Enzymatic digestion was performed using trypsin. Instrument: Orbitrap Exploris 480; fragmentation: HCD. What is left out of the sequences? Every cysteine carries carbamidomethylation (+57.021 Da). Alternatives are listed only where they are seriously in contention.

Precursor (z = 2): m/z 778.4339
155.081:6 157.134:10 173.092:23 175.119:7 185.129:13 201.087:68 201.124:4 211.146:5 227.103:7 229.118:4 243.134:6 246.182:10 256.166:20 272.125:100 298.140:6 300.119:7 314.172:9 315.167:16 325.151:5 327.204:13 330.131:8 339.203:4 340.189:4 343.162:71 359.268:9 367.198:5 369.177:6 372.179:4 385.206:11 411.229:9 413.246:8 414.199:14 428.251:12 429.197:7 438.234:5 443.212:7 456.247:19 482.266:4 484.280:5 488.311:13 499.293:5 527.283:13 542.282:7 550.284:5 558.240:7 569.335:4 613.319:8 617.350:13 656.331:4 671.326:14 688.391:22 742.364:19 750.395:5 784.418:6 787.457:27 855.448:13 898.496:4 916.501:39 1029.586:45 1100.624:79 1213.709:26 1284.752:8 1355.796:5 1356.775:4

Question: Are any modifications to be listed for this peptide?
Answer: No.

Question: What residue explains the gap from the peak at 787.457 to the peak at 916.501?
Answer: The match is glutamate (E): gap 129.044, residue mass 129.043.

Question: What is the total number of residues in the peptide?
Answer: The peptide is 15 residues long.

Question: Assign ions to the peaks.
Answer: 246.182 is y2; 359.268 is y3; 488.311 is y4; 617.350 is y5; 688.391 is y6; 787.457 is y7; 916.501 is y8; 1029.586 is y9; 1100.624 is y10; 1213.709 is y11; 1284.752 is y12; 201.087 is b2; 272.125 is b3; 343.162 is b4; 456.247 is b5; 527.283 is b6; 898.496 is y8-H2O; 325.151 is b4-H2O; 438.234 is b5-H2O; 173.092 is a2; 315.167 is a4; 428.251 is a5; 157.134 is int AI-CO; 185.129 is int AI; 201.124 is int EV-CO; 229.118 is int EV; 243.134 is int LE; 256.166 is int AAI; 314.172 is int ALE; 327.204 is int AAIA; 330.131 is int AEE; 372.179 is int EEI; 385.206 is int EAAI; 429.197 is int EVAE; 443.212 is int AEEI

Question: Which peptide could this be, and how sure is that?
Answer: AEAAIALEVAEEIVK (confident)

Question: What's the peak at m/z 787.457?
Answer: It is y7 at m/z 787.457: the last 7 residues (VAEEIVK), charge 1+.

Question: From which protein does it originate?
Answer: F-ATPase delta subunit (100101165, Q1HQ34), residues 143 to 157.